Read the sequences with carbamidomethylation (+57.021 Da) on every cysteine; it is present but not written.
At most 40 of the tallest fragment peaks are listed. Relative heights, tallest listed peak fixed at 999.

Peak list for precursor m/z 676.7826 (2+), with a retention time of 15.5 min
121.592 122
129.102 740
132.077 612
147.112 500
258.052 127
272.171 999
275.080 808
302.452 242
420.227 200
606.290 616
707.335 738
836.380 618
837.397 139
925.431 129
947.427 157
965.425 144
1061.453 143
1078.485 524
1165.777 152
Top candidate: NCNQETGECLK
ID confidence: very strong, 99%
Modifications: only the fixed ones
Monoisotopic mass: 1351.5496 Da
Bonds covered: 6 of 10
Observed mass: 1351.551 Da
Peak labels: 147.11 is y1; 420.23 is y3; 606.29 is y5; 707.34 is y6; 836.38 is y7; 1078.49 is y9; 275.08 is b2; 129.10 is y1-H2O; 1061.45 is y9-NH3; 258.05 is b2-NH3

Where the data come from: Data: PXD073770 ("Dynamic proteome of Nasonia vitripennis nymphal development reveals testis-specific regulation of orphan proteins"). The sample analysed here came from Nasonia vitripennis. The proteins underwent trypsin digestion. Acquisition was done on Q Exactive HF.